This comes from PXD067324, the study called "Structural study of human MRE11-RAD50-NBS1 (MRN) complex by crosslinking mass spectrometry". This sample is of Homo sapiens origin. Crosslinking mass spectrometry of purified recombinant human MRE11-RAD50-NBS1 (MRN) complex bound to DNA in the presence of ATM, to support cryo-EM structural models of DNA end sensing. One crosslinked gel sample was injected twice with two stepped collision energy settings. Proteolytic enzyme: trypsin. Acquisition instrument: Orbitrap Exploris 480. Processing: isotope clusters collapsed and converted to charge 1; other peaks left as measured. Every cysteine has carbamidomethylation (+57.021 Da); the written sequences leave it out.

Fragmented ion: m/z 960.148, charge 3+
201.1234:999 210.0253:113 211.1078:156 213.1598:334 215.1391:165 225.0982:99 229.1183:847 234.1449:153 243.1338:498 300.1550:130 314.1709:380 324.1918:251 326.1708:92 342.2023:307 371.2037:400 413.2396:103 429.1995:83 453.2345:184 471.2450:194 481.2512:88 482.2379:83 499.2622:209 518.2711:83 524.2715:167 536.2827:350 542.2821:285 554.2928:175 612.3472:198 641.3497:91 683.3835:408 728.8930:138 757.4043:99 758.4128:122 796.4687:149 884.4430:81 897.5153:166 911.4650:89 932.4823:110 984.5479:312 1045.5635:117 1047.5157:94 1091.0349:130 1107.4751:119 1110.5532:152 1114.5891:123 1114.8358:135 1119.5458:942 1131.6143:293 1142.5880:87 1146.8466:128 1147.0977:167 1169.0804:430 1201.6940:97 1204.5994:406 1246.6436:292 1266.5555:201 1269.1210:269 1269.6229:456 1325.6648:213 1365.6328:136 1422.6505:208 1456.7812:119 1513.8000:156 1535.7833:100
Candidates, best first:
  EVLEAVGSCLGEVGPIDFSTIAIQHSK, carrying a sodium ion in place of a proton (+21.982 Da) at an undetermined site - 90%
Organism: Homo sapiens
Measured neutral mass: 2877.422 Da
Labelled peaks:
201.1234 999 a2
210.0253 113 n/a
211.1078 156 b2-H2O
213.1598 334 int. VL
215.1391 165 int. TI
225.0982 99 int. HS
229.1183 847 b2
234.1449 153 y2
243.1338 498 int. LE
300.1550 130 int. EAV
314.1709 380 int. LEA
324.1918 251 b3-H2O
326.1708 92 int. PID
342.2023 307 b3
371.2037 400 y3
413.2396 103 int. VLEA
429.1995 83 n/a
453.2345 184 b4-H2O
471.2450 194 b4
481.2512 88 y4-H2O
482.2379 83 y4-NH3
499.2622 209 y4
518.2711 83 n/a
524.2715 167 b5-H2O
536.2827 350 n/a
542.2821 285 b5
554.2928 175 n/a
612.3472 198 y5
641.3497 91 b6
683.3835 408 y6
728.8930 138 y13++
757.4043 99 y14++
758.4128 122 n/a
796.4687 149 y7
884.4430 81 n/a
897.5153 166 y8
911.4650 89 n/a
932.4823 110 n/a
984.5479 312 y9
1045.5635 117 n/a
1047.5157 94 y19++
1091.0349 130 y20++
1107.4751 119 n/a
1110.5532 152 n/a
1114.5891 123 y10-NH3
1114.8358 135 n/a
1119.5458 942 y21++
1131.6143 293 y10
1142.5880 87 n/a
1146.8466 128 n/a
1147.0977 167 n/a
1169.0804 430 y22++
1201.6940 97 n/a
1204.5994 406 y23++
1246.6436 292 y11
1266.5555 201 b12
1269.1210 269 y24++
1269.6229 456 y24++ isotope
1325.6648 213 y25++
1365.6328 136 b13
1422.6505 208 b14
1456.7812 119 y13
1513.8000 156 y14
1535.7833 100 n/a